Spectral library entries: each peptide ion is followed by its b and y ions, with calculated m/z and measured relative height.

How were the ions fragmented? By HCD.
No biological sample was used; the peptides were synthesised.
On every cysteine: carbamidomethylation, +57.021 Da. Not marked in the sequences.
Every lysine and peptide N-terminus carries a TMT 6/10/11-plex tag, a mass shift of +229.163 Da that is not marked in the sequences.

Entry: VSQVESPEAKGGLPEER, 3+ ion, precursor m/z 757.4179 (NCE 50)
BEGIN PEAKS
1627.8489=0.01 y13
1498.8063=0.02 y12
1411.7743=0.04 y11
1314.7214=0.01 y10
1185.6790=0.05 y9
1156.6047=0.02 b9
1114.6418=0.03 y8
1085.5676=0.06 b8
956.5250=0.03 b7
859.4723=0.17 b6
814.4564=0.03 b12^2
785.9457=0.01 b11^2
772.4402=0.33 b5
757.3839=0.20 y7
706.3907=0.01 y11^2
700.3624=0.12 y6
643.3976=0.31 b4
593.3431=0.02 y9^2
557.8245=0.01 y8^2
544.3292=1.00 b3
530.2569=0.33 y4
433.2041=0.02 y3
416.2707=0.56 b2
329.2386=0.69 b1
304.1616=0.73 y2
217.1057=0.03 y3^2
175.1190=0.99 y1
END PEAKS

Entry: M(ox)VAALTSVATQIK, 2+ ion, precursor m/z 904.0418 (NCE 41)
BEGIN PEAKS
1331.8096=0.05 y11
1260.7725=0.03 y10
1189.7354=0.05 y9
1076.6512=0.10 y8
975.6036=0.14 y7
919.5120=0.05 b7
888.5716=0.10 y6
832.4800=0.04 b6
789.5032=0.30 y5
731.4323=0.09 b5
718.4661=0.27 y4
617.4184=0.22 y3
547.3112=0.12 b3
489.3598=0.38 y2
476.2740=0.12 b2
377.2056=0.29 b1
376.2757=1.00 y1
END PEAKS

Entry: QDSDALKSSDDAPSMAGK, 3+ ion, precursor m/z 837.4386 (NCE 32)
BEGIN PEAKS
1039.5093=0.04 b16^2
1019.5300=0.11 y16^2
1005.5236=0.11 y8
1003.9907=0.03 b15^2
938.4705=0.04 b14^2
918.5005=0.22 y14^2
890.4967=0.37 y7
882.9819=0.03 y13^2
859.4359=0.05 b6
846.4280=0.33 b12^2
826.4399=0.07 y12^2
819.4596=0.31 y6
810.9095=1.00 b11^2
753.3960=0.39 b10^2
722.4068=0.04 y5
675.3147=0.23 b4
652.3665=0.07 b8^2
635.3748=0.06 y4
608.8505=0.13 b7^2
504.3343=0.10 y3
473.2557=0.19 b2
433.2972=0.10 y2
410.2334=0.03 y6^2
376.2757=0.08 y1
358.2288=0.10 b1
END PEAKS

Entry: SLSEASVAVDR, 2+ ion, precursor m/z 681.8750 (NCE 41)
BEGIN PEAKS
1188.6310=0.10 b10
1073.6040=0.01 b9
1046.5476=0.10 y10
974.5356=0.15 b8
933.4636=0.15 y9
903.4985=0.12 b7
846.4316=0.06 y8
804.4301=0.47 b6
717.3980=0.47 b5
646.3519=0.36 y6
559.3198=0.04 y5
517.3184=0.13 b3
460.2514=0.08 y4
430.2863=0.15 b2
389.2143=0.05 y3
359.1981=0.03 y7^2
323.6796=0.01 y6^2
317.2022=0.33 b1
290.1459=0.08 y2
175.1190=1.00 y1
END PEAKS

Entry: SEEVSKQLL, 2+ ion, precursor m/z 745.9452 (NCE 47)
BEGIN PEAKS
1174.6881=0.02 y8
817.5345=0.06 y5
761.3879=0.17 b5
730.5024=0.05 y4
674.3558=0.30 b4
623.8558=0.03 b7^2
575.2874=1.00 b3
559.8265=0.07 b6^2
446.2448=0.50 b2
317.2022=0.32 b1
245.1860=0.01 y2
132.1019=0.03 y1
END PEAKS

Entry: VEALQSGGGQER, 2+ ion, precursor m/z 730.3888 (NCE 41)
BEGIN PEAKS
1156.6160=0.04 b10
1131.5389=0.31 y11
1028.5574=0.08 b9
1002.4963=0.34 y10
971.5359=0.07 b8
931.4592=0.16 y9
914.5145=0.06 b7
857.4930=0.09 b6
818.3751=0.13 y8
770.4610=0.28 b5
690.3165=0.20 y7
642.4024=0.48 b4
603.2845=0.16 y6
546.2631=0.06 y5
529.3184=0.76 b3
489.2416=0.06 y4
458.2812=0.72 b2
432.2201=0.07 y3
329.2386=0.43 b1
304.1616=0.08 y2
175.1190=1.00 y1
END PEAKS

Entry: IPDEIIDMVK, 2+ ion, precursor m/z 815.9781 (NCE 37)
BEGIN PEAKS
1288.7020=0.53 y9
1255.6805=0.03 b9
1191.6493=0.03 y8
1156.6122=0.06 b8
1076.6223=0.11 y7
1025.5717=0.18 b7
947.5797=0.07 y6
910.5447=0.05 b6
834.4957=0.19 y5
797.4606=0.09 b5
721.4116=0.25 y4
684.3766=0.14 b4
606.3846=0.49 y3
555.3340=0.23 b3
475.3441=0.17 y2
440.3070=0.02 b2
376.2757=0.43 y1
343.2543=1.00 b1
END PEAKS

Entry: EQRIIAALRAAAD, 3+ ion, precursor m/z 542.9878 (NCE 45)
BEGIN PEAKS
1011.6149=0.08 b7
984.5837=0.35 y10
871.4996=0.43 y9
869.5406=0.08 b5
758.4155=0.78 y8
687.3784=0.37 y7
643.3725=0.19 b3
634.8753=0.28 y12^2
616.3413=0.13 y6
562.8531=0.48 b8^2
506.3111=1.00 b7^2
503.2572=0.06 y5
487.2714=0.38 b2
470.7925=0.42 b6^2
435.2740=0.10 b5^2
378.7319=0.05 b4^2
359.2128=0.70 b1
322.1899=0.54 b3^2
205.0819=0.25 y2
134.0448=0.30 y1
END PEAKS

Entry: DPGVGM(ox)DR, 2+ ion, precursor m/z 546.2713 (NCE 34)
BEGIN PEAKS
917.4236=0.07 b7
747.3454=0.50 y7
598.3398=0.14 b4
345.1971=1.00 b1
175.1190=0.36 y1
END PEAKS